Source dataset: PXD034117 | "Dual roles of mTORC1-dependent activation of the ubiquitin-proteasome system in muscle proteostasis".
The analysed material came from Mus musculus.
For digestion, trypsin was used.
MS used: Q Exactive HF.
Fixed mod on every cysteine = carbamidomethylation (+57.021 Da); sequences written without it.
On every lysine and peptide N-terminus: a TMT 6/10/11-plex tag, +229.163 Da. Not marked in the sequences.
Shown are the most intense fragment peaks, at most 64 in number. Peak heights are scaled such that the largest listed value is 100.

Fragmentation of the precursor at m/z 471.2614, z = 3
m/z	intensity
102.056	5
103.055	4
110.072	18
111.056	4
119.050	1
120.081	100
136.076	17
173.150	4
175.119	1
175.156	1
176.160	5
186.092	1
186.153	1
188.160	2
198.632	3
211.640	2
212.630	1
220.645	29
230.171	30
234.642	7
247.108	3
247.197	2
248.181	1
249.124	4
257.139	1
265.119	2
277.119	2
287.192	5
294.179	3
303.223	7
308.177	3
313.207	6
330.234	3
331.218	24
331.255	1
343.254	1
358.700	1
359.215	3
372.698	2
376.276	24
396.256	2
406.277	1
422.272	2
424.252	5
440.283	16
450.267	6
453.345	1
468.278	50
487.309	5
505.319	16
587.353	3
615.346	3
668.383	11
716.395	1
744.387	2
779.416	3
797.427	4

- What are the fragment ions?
  376.276 = y1 +K, 505.319 = y2 +E, 668.383 = y3 +Y, 797.427 = y4 +E, 331.218 = b1 +T, 468.278 = b2 +H, 234.642 = b2 2+, 615.346 = b3 +F, 308.177 = b3 2+, 744.387 = b4 +E, 372.698 = b4 2+, 487.309 = y2-H2O, 779.416 = y4-H2O, 450.267 = b2-H2O, 303.223 = a1, 440.283 = a2, 587.353 = a3, 716.395 = a4, 249.124 = int FE-CO, 277.119 = int FE, 102.056 = imm E, 110.072 = imm H, 120.081 = imm F, 136.076 = imm Y, 230.171 = whole tag

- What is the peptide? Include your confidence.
  1. THFEYEK, probability 99%

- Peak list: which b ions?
  b1, b2, b3 and b4.

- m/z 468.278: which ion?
  Peak m/z 468.278 -> b2: the first 2 residues (TH), charge 1+.

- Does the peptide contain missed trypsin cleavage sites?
  There are none.